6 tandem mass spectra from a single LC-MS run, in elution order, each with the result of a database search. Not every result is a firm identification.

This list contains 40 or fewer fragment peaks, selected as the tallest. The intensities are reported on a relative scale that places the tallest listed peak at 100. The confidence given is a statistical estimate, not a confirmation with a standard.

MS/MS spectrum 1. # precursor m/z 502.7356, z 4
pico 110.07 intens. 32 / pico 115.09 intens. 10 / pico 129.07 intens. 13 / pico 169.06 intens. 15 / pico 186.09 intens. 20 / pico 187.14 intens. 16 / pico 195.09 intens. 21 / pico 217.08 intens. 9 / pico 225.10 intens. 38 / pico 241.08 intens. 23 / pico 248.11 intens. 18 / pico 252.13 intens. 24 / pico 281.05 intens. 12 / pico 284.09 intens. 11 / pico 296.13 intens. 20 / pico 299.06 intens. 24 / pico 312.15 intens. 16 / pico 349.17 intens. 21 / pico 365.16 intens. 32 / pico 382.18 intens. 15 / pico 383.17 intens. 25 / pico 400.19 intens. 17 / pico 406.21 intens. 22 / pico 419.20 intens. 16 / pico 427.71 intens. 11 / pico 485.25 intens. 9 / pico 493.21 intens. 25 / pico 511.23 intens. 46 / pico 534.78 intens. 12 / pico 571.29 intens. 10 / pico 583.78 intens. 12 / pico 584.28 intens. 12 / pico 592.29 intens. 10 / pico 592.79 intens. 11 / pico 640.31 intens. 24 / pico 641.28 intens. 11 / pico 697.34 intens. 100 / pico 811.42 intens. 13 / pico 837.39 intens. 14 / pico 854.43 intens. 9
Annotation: 406.21 y(4); 252.13 y(5)++ +P; 697.34 y(7) +GH; 349.17 y(7)++; 854.43 y(8) +R[Deamidated]; 427.71 y(8)++; 534.78 y(10)++ +TI; 592.29 y(11)++ +D; 225.10 b(2) +HS; 296.13 b(3) +A; 383.17 b(4) +S; 511.23 b(5) +Q; 837.39 y(8)-NH3; 419.20 y(8)-NH3++; 583.78 y(11)-NH3++; 365.16 b(4)-H2O; 493.21 b(5)-H2O; 186.09 GQ internal; 195.09 GH internal; 217.08 DT internal; 110.07 immonium H; 584.28 y(11)-NH3++ M+1; 592.79 y(11)++ M+1
Best candidate: HSASQEGQDTIR[Deamidated]GHPGSSR
Conf.: 99%

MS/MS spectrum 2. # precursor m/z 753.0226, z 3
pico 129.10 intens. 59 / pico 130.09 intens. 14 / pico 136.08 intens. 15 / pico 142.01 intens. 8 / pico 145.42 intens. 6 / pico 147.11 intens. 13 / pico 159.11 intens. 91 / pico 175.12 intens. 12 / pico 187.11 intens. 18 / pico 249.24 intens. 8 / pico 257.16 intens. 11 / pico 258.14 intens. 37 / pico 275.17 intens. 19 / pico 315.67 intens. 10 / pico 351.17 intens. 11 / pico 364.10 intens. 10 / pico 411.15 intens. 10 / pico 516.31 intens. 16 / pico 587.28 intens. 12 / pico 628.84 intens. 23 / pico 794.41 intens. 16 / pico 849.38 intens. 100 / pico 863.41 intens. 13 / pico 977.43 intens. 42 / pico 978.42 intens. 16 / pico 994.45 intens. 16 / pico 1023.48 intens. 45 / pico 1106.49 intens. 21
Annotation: 147.11 y(1) +K; 275.17 y(2) +Q; 516.31 y(4) +QL; 794.41 y(6) +YD; 1023.48 y(8) +ND; 187.11 b(2) +SV; 587.28 b(5) +EDR; 849.38 b(7) +FD; 977.43 b(8) +Q; 129.10 y(1)-H2O; 130.09 y(1)-NH3; 257.16 y(2)-H2O; 258.14 y(2)-NH3; 159.11 a(2); 136.08 immonium Y
Best candidate: SVEDRFDQQKNDYDQLQK picked at isotope +1
Conf.: 90%

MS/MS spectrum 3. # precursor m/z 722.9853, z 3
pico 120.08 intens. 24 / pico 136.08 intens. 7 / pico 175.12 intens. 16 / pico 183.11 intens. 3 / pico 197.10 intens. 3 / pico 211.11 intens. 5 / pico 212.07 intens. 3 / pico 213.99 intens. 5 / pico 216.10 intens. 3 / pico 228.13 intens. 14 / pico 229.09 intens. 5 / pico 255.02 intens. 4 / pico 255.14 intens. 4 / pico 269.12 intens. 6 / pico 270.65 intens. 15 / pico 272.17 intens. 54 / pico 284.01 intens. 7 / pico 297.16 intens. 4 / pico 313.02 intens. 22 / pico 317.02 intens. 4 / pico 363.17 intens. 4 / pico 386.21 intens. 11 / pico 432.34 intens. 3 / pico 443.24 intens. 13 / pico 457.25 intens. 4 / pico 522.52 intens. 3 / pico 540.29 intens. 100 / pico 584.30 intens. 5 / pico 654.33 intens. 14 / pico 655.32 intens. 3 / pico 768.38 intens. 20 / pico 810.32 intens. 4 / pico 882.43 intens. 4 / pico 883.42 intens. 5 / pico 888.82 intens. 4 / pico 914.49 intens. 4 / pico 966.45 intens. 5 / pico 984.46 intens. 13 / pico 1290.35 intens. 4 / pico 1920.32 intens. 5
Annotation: 175.12 y(1) +R; 272.17 y(2) +P; 386.21 y(3) +N; 443.24 y(4) +G; 540.29 y(5) +P; 270.65 y(5)++; 654.33 y(6) +N; 768.38 y(7) +N; 882.43 y(8) +N; 228.13 b(2) +LN; 255.14 y(2)-NH3; 966.45 y(9)-NH3; 211.11 b(2)-NH3; 297.16 b(3)-H2O; 216.10 SQ internal; 229.09 NN internal; 269.12 NPG internal; 120.08 immonium F; 136.08 immonium Y
Best candidate: LNSQDSYN[Deamidated]NFTNNNPGNPR
Conf.: 35%
Alternatives: LNSQDSYNN[Deamidated]FTNNNPGNPR (30%); LNSQDSYNNFTN[Deamidated]NNPGNPR (20%); LNSQ[Deamidated]DSYNNFTNNNPGNPR (15%)
Same sequence; the site is what is uncertain.

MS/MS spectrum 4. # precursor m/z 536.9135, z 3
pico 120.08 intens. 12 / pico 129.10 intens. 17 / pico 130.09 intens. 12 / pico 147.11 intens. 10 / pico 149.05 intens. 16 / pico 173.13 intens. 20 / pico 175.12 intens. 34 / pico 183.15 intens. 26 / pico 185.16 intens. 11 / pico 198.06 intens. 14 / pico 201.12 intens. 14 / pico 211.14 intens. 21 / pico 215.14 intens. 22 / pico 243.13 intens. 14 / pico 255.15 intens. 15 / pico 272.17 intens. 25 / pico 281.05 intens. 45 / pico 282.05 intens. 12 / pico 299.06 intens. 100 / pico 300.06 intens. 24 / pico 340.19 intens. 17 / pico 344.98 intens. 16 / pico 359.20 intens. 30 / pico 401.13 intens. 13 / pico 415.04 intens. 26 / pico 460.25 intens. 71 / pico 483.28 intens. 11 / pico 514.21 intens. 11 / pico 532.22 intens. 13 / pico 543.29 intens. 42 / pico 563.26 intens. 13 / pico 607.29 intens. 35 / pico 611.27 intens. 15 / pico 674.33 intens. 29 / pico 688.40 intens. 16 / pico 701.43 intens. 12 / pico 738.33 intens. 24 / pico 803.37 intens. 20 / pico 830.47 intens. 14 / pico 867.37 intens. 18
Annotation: 175.12 y(1) +R; 272.17 y(2) +P; 359.20 y(3) +S; 460.25 y(4) +T; 607.29 y(5) +M[Oxidation]; 738.33 y(6) +M; 867.37 y(7) +E; 201.12 b(2) +IS; 532.22 b(5) +DDT; 255.15 y(2)-NH3; 543.29 y(5)-CH4SO; 674.33 y(6)-CH4SO; 803.37 y(7)-CH4SO; 514.21 b(5)-H2O; 611.27 b(6)-H2O; 173.13 a(2); 340.19 PLE internal
Best candidate: ISDDTPLEMM[Oxidation]TSPR
Conf.: 95%

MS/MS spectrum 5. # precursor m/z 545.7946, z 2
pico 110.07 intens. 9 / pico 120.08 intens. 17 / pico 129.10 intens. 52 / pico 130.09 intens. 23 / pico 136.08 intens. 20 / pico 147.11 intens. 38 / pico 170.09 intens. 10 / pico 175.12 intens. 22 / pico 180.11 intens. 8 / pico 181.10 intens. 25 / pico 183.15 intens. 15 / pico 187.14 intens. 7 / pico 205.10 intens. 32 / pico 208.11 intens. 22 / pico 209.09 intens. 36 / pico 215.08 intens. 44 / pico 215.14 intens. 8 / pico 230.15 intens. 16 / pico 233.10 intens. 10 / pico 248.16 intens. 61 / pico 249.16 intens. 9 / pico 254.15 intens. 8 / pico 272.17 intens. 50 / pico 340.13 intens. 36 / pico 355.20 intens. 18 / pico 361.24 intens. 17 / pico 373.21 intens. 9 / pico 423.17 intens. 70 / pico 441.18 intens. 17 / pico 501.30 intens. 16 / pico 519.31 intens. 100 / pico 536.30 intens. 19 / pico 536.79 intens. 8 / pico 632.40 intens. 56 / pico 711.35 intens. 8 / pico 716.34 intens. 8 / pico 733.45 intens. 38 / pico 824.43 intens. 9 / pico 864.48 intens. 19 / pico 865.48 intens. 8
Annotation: 147.11 y(1) +K; 248.16 y(2) +T; 361.24 y(3) +I; 519.31 y(5) +GT; 632.40 y(6) +L; 733.45 y(7) +T; 864.48 y(8) +M; 129.10 y(1)-H2O; 130.09 y(1)-NH3; 230.15 y(2)-H2O; 501.30 y(5)-H2O; 209.09 b(2)-H2O; 340.13 b(3)-H2O; 441.18 b(4)-H2O; 536.79 prec-H2O++; 187.14 TL-CO internal; 205.10 MT-CO internal; 215.08 MT-H2O internal; 215.14 TL internal; 233.10 MT internal; 373.21 TLGT internal
Best candidate: Q[Deamidated]PMTLGTITK
Conf.: 95%

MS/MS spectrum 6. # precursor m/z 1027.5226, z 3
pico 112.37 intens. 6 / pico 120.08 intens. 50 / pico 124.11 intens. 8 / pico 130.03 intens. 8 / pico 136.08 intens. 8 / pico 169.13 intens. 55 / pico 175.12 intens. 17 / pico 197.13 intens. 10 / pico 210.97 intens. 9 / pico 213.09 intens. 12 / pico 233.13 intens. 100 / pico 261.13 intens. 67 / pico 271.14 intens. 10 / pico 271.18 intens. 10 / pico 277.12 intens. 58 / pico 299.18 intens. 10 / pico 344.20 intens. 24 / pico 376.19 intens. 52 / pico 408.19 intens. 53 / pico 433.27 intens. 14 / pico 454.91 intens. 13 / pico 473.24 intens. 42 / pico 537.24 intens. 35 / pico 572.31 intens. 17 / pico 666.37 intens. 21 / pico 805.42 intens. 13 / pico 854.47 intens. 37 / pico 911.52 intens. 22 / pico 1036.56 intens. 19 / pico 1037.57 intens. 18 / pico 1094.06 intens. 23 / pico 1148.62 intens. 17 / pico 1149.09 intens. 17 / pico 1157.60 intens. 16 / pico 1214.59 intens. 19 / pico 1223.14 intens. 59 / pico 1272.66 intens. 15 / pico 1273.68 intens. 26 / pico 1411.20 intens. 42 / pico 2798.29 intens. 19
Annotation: 175.12 y(1) +R; 666.37 y(6); 854.47 y(16)++; 1036.56 y(19)++ +NHI; 1157.60 y(21)++ +QN; 1223.14 y(22)++ +M; 1272.66 y(23)++ +V; 261.13 b(2) +M[Oxidation]I; 408.19 b(3) +F; 537.24 b(4) +E; 1149.09 y(21)-NH3++; 197.13 b(2)-CH4SO; 344.20 b(3)-CH4SO; 473.24 b(4)-CH4SO; 572.31 b(5)-CH4SO; 233.13 a(2); 277.12 FE internal; 376.19 FEV internal; 120.08 immonium F; 136.08 immonium Y
Best candidate: M[Oxidation]IFEVMQNNHIASVTLYGPPRPGSHLR
Conf.: 90%

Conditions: Taxon: Homo sapiens. Enzymatic digestion was performed using trypsin. Acquired with HCD fragmentation.